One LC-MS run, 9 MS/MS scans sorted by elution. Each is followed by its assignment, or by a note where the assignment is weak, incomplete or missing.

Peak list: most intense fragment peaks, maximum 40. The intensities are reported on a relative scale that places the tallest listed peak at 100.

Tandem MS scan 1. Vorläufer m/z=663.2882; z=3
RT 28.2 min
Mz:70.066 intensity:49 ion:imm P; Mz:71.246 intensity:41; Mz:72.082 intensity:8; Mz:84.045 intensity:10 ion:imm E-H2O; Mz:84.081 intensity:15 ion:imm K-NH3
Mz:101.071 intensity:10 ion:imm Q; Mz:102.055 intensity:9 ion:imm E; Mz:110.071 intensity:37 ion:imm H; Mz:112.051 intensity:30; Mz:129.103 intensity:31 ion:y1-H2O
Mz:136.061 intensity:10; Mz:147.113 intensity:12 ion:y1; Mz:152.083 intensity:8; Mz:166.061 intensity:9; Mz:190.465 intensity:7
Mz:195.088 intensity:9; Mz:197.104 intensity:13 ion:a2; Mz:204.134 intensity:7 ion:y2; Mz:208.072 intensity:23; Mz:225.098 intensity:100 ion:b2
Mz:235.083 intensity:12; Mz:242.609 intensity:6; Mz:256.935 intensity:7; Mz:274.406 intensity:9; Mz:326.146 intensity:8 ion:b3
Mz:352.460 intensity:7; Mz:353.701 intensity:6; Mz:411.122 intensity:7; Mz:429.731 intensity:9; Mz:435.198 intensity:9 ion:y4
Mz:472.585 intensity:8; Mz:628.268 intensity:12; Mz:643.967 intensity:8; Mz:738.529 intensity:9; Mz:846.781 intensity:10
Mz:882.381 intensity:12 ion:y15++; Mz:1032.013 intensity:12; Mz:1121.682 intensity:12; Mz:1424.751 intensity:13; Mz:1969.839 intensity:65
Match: SHTGDRPYQC[Propionamide]EHAGC[Propionamide]GK, probability 90%
Precursor error: +0.1 ppm
Intensity explained: 47%
From protein: Zinc finger protein 143 (ZNF143, P52747)
Protein's organism: Homo sapiens

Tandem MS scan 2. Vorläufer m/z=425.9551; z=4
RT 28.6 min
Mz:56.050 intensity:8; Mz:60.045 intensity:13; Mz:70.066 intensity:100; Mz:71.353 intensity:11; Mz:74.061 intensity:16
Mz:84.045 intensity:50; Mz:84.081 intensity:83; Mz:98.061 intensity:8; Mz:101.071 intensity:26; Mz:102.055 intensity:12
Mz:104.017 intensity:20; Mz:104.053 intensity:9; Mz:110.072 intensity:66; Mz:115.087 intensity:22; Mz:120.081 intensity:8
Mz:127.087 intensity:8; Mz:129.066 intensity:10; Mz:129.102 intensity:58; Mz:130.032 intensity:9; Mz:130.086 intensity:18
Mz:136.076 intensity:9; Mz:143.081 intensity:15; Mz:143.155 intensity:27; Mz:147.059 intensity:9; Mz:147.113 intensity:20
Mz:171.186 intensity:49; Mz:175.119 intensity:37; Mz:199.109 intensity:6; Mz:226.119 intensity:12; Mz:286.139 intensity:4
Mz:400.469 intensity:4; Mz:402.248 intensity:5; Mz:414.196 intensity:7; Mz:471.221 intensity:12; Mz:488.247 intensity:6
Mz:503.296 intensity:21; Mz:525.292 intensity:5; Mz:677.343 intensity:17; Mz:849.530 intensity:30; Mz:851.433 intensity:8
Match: none found

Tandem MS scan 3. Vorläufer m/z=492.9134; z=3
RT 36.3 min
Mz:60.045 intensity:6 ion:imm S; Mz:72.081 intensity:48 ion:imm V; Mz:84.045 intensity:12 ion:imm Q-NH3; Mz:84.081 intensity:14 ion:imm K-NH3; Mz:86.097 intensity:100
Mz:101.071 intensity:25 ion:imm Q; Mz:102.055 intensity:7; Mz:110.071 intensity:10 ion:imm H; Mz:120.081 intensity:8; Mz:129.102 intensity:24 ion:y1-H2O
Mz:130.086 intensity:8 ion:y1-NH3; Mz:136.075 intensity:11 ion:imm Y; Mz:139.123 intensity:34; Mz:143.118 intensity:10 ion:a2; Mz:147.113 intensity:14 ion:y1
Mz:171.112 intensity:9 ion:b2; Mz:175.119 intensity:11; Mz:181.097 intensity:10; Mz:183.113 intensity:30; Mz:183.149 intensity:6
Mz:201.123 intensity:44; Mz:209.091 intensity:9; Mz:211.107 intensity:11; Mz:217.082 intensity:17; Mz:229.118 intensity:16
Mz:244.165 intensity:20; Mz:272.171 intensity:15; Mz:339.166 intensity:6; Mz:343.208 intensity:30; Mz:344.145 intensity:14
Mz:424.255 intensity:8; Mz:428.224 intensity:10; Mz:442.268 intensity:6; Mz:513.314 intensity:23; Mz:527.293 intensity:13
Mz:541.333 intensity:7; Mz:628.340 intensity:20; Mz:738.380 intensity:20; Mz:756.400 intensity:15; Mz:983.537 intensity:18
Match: VAAQC[Propionamide]SHAAVSAYK, probability 60% or another sequence or form, probability 40%

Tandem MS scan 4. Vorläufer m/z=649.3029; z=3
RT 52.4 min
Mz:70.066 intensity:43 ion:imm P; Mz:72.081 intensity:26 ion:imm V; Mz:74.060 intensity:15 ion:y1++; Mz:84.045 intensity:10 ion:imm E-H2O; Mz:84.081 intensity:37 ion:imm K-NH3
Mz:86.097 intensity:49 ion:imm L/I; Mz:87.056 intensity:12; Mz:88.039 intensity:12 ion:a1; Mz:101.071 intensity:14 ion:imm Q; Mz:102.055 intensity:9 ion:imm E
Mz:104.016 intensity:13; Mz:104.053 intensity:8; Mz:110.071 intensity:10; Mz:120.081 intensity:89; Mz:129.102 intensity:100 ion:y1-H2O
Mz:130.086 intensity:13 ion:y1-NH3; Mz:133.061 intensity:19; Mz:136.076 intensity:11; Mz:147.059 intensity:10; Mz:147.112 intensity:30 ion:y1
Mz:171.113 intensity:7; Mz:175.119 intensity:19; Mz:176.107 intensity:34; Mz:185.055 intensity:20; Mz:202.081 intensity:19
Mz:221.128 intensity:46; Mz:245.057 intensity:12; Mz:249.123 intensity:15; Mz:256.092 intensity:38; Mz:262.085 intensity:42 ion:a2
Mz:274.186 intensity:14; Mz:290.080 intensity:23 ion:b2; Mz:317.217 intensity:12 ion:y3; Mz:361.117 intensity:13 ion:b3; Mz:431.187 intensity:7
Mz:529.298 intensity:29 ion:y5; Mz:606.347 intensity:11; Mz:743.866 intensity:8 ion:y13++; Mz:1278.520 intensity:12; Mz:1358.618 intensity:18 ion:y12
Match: DC[Propionamide]AVKPC[Propionamide]QSDEVPDGIK, probability 90%
Precursor error: -2.7 ppm
Intensity explained: 54%
From protein: ERO1-like protein alpha (ERO1A, Q96HE7)
Protein's organism: Homo sapiens

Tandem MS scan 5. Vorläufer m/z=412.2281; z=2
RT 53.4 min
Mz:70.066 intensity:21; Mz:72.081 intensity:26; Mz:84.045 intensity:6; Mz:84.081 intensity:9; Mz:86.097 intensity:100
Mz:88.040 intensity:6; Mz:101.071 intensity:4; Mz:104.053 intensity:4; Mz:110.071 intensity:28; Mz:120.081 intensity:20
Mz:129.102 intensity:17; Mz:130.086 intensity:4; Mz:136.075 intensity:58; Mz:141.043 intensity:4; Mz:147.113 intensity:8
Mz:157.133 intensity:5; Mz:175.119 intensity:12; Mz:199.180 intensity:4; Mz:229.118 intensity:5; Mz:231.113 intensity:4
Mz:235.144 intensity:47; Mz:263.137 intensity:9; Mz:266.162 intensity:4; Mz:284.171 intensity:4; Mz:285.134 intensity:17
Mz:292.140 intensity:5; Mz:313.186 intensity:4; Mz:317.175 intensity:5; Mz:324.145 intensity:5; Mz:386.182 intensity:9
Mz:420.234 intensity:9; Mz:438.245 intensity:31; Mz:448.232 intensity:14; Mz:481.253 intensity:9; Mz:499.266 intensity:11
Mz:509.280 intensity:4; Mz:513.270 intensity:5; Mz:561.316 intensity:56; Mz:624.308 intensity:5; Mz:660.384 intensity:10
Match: unknown
Seems to contain ions of: HFTILDAPGHK, charge 3, m/z 412.56; its peaks: y1 147.113, y2 284.171, b2 285.134, b3 386.182, y4 438.245, b4 499.266, y5 509.280, y6 624.308

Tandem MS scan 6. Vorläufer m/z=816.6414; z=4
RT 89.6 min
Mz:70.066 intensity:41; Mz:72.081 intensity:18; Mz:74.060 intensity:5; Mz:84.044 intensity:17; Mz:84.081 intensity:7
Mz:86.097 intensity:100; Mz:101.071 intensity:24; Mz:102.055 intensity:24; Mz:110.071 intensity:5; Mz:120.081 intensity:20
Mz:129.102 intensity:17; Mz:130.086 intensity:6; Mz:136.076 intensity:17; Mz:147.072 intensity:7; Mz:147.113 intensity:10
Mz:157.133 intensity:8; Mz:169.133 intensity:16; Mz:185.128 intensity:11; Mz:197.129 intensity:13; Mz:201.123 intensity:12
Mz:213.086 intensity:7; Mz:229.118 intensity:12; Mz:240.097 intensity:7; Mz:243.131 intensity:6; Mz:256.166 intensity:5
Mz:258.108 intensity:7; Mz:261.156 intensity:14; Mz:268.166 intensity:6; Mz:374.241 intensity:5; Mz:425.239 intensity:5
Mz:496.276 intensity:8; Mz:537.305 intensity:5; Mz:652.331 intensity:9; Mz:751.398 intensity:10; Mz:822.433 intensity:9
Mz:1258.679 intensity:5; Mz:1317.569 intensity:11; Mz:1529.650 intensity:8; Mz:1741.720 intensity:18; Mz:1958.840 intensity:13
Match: no confident match

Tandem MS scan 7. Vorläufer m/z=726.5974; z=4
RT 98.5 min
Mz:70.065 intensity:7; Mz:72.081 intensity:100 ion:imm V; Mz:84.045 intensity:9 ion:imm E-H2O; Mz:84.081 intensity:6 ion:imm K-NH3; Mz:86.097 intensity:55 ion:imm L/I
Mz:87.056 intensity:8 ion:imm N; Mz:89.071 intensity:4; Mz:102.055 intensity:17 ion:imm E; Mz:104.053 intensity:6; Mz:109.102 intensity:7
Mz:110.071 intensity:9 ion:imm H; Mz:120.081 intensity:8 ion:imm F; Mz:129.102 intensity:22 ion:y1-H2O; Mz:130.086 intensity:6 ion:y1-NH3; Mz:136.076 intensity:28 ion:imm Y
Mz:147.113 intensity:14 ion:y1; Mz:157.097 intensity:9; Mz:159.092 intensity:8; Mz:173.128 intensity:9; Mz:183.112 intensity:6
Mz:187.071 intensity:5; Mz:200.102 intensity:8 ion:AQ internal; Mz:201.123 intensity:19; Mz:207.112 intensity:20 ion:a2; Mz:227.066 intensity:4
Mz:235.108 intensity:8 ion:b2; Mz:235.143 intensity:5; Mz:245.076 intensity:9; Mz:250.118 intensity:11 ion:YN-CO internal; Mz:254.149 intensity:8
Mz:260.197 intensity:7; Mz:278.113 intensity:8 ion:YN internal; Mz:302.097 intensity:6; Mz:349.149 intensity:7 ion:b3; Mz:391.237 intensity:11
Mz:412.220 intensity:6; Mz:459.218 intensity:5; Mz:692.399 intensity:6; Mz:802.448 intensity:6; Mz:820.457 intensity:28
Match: AYNYVAQEVDDYHAFQTLTHIYNK, probability 30% or another sequence or form, probability 70%

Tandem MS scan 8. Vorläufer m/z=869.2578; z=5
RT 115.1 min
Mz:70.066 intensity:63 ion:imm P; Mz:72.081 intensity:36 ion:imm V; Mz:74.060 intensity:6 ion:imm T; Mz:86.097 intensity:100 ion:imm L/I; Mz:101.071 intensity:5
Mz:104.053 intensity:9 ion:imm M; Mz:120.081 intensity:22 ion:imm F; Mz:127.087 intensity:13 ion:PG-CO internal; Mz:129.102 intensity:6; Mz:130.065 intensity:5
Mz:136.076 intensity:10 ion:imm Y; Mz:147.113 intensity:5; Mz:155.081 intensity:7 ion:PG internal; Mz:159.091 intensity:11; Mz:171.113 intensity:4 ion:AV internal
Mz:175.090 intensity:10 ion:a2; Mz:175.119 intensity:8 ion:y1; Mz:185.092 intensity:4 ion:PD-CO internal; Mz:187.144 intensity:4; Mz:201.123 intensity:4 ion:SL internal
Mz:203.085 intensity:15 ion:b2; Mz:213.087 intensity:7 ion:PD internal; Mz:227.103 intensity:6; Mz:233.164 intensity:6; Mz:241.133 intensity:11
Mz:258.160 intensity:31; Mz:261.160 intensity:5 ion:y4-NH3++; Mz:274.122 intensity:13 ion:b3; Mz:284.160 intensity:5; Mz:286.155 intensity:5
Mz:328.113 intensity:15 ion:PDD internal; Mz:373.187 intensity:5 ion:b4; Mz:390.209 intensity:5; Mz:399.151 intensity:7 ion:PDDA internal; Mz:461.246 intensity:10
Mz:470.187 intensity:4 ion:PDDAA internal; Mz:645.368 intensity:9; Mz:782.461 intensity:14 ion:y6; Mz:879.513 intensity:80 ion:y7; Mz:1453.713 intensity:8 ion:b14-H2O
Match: AMAVLTDHPYASLTLPDDAAADC[Propionamide]LFLRPGLPGVPPFLLHR, probability 60% or another sequence or form, probability 40%

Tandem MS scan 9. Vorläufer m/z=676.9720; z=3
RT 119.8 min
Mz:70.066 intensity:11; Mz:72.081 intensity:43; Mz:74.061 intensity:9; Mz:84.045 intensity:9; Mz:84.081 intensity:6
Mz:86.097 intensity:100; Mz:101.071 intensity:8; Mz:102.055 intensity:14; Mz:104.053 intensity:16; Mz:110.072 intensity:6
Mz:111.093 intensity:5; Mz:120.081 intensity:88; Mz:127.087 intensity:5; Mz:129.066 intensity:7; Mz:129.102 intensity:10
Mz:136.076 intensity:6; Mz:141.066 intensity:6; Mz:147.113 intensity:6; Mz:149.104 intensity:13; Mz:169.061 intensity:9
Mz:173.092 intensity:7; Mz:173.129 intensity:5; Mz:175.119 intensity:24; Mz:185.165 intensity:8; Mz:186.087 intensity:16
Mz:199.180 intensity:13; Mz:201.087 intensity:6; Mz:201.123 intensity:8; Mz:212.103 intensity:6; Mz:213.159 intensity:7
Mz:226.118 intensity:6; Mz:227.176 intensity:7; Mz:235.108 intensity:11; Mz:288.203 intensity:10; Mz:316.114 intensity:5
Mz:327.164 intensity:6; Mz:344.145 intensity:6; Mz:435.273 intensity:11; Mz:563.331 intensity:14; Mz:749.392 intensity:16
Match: no peptide assigned

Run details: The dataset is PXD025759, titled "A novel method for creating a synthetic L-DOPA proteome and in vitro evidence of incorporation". Organism of origin: Homo sapiens. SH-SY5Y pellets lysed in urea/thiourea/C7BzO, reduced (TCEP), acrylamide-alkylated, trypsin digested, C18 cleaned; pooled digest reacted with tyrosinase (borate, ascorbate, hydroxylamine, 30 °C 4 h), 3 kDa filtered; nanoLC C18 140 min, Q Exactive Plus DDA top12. Sample conditions: strain: SH-SY5Y; material: cell lysate tryptic digest (pooled, untreated cells); treatment: none (unconverted control digest); dose: none. For digestion, trypsin was used.